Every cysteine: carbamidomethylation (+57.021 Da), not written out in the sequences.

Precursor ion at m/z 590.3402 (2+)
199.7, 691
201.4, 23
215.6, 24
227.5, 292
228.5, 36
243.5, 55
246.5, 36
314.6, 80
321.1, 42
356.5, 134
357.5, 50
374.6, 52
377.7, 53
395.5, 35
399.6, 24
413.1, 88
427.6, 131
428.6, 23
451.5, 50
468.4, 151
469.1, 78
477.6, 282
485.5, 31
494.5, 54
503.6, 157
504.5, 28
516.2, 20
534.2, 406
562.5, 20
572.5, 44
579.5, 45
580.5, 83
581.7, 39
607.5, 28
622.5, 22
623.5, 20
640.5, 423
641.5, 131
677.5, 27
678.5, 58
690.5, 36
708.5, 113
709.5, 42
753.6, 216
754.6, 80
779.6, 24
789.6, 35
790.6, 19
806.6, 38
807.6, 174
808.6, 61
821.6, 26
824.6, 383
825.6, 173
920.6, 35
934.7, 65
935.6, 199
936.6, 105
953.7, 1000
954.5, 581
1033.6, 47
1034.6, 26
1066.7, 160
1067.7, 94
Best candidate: IIEAIHEQVK (confidence 99%)
Modifications: none
Chemical formula: C53H90N14O16
Precursor error: -0.1 ppm
Bond coverage: 9 of 9
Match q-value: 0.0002
Neutral mass: 1178.666 Da
Annotation:
227.5  b2
246.5  y2
321.1  y5^2+
356.5  b3
374.6  y3
399.6  a4
413.1  y7^2+
427.6  b4
428.6  b4 13C
477.6  y8^2+
485.5  y4-H2O
503.6  y4
504.5  y4 13C
534.2  y9^2+
622.5  y5-H2O
640.5  y5
641.5  y5 13C
677.5  b6
753.6  y6
754.6  y6 13C
807.6  y7-NH3
808.6  y7-NH3 13C
824.6  y7
825.6  y7 13C
934.7  b8
935.6  y8-H2O
936.6  y8-H2O 13C
953.7  y8
954.5  y8 13C
1033.6  b9
1034.6  b9 13C
1066.7  y9
1067.7  y9 13C

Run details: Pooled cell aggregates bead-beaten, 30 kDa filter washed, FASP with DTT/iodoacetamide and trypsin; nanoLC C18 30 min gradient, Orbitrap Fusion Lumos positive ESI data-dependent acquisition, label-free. Sample conditions: organism: enrichment culture (Acetobacterium wieringae and Comamonas sp.); material: cells; medium: H2/bicarbonate minimal medium; treatment: isoprene; time: 10 days. Protease: trypsin. Instrument: Orbitrap Fusion Lumos (fragmentation by HCD). Fragment tolerance: 0.5 m/z.